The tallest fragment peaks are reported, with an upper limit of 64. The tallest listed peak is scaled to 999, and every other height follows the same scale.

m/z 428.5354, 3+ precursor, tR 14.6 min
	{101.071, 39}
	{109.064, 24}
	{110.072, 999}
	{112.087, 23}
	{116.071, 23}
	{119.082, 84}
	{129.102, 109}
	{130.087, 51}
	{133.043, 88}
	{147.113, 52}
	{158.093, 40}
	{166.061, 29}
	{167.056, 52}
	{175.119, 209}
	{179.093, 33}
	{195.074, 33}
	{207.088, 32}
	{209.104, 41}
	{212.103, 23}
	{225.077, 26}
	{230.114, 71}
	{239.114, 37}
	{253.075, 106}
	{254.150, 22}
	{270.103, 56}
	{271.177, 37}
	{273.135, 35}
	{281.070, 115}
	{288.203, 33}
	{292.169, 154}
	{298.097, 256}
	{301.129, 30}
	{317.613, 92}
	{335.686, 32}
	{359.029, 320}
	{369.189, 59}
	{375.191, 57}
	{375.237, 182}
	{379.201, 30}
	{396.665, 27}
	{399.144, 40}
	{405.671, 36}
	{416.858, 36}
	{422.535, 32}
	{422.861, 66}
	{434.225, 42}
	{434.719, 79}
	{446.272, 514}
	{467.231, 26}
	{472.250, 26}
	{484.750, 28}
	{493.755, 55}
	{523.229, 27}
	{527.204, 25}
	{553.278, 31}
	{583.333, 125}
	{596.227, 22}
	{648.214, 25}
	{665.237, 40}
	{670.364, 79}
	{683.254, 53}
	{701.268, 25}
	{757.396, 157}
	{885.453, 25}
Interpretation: C(+57.02)HTQSSHASLR
Conf.: 0.99
Chemical formula: C50H82N20O18S; Calculated mass: 1282.5837 Da; Error: +0.5 ppm; Intensity explained: 71%; Backbone bonds with an ion: 10 of 10; Protein match: Ribosome-binding protein 1 (RRBP1, Q9P2E9); Taxon: Homo sapiens; Neutral mass: 1282.584 Da; Order not fixed by the main ion series: none
Peak annotations:
	{101.071, 39} [Imm-Q]
	{109.064, 24} [?]
	{110.072, 999} [Imm-H]
	{112.087, 23} [Imm-R-17]
	{116.071, 23} [?]
	{119.082, 84} [?]
	{129.102, 109} [?]
	{130.087, 51} [?]
	{133.043, 88} [a1]
	{147.113, 52} [?]
	{158.093, 40} [y1-17]
	{166.061, 29} [?]
	{167.056, 52} [?]
	{175.119, 209} [y1]
	{179.093, 33} [?]
	{195.074, 33} [?]
	{207.088, 32} [?]
	{209.104, 41} [HA internal]
	{212.103, 23} [TQ-18 internal]
	{225.077, 26} [?]
	{230.114, 71} [TQ internal]
	{239.114, 37} [HT internal]
	{253.075, 106} [?]
	{254.150, 22} [?]
	{270.103, 56} [a2]
	{271.177, 37} [y2-17]
	{273.135, 35} [?]
	{281.070, 115} [?]
	{288.203, 33} [y2]
	{292.169, 154} [y5^2+]
	{298.097, 256} [b2]
	{301.129, 30} [?]
	{317.613, 92} [?]
	{335.686, 32} [y6^2+]
	{359.029, 320} [?]
	{369.189, 59} [?]
	{375.191, 57} [y10^3+]
	{375.237, 182} [y3]
	{379.201, 30} [y7^2+]
	{396.665, 27} [?]
	{399.144, 40} [b3]
	{405.671, 36} [?]
	{416.858, 36} [?]
	{422.535, 32} [precursor-18^3+]
	{422.861, 66} [precursor-17^3+]
	{434.225, 42} [y8-18^2+]
	{434.719, 79} [y8-17^2+]
	{446.272, 514} [y4]
	{467.231, 26} [?]
	{472.250, 26} [?]
	{484.750, 28} [y9-18^2+]
	{493.755, 55} [y9^2+]
	{523.229, 27} [?]
	{527.204, 25} [b4]
	{553.278, 31} [y10-18^2+]
	{583.333, 125} [y5]
	{596.227, 22} [b5-18]
	{648.214, 25} [?]
	{665.237, 40} [?]
	{670.364, 79} [y6]
	{683.254, 53} [b6-18]
	{701.268, 25} [b6]
	{757.396, 157} [y7]
	{885.453, 25} [y8]

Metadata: Origin (species): Homo sapiens. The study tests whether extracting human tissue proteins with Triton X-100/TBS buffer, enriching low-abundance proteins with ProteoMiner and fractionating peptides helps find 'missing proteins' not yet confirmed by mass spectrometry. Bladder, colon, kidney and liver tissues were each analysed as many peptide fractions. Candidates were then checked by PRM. The sample: material: liver tissue; method: LC-MS/MS, Q Exactive HF. Fragmentation type: HCD.